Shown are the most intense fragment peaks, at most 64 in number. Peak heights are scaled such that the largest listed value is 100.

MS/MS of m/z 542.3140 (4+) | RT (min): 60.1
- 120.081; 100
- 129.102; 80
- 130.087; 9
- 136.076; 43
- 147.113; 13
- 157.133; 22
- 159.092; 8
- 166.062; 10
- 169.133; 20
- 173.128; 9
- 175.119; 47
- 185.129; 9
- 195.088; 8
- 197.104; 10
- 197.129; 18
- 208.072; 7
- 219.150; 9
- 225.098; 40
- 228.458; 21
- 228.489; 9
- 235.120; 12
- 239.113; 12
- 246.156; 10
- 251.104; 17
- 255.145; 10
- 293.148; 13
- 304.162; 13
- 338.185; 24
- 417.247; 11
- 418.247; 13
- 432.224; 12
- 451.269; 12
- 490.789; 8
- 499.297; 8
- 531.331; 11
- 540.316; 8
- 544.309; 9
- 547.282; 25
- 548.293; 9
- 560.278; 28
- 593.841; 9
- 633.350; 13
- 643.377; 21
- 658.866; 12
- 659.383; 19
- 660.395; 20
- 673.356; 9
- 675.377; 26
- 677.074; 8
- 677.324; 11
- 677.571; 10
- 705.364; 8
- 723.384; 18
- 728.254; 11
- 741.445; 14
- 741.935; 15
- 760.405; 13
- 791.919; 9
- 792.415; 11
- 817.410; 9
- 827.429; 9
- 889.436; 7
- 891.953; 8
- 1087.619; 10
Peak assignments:
  175.119 y1+
  225.098 b2+
  675.377 y6+
  547.282 y5+
  338.185 b3+
  643.377 y12++
  741.445 y14++
  633.350 b12++
  451.269 b4+
  1087.619 y10+
  197.104 a2+
  544.309 y10++
  593.841 y11++
  540.316 b10++
  490.789 b9++
Best match: SHILPHPVVVADLLKDSAVR (very strong, 99%)
Modified residues: none
Chemical formula: C98H164N28O27
Bond coverage: 11 of 19
Organism: Homo sapiens
Order not fixed by the main ion series: S1-H2, P5-H6, P7-V8, A11-D12, D16-V19

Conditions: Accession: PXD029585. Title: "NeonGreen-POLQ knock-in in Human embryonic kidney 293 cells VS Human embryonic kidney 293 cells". Biological source: Homo sapiens. Enzymatic digestion was performed using trypsin. Instrument = Orbitrap Exploris 480; fragmentation = HCD.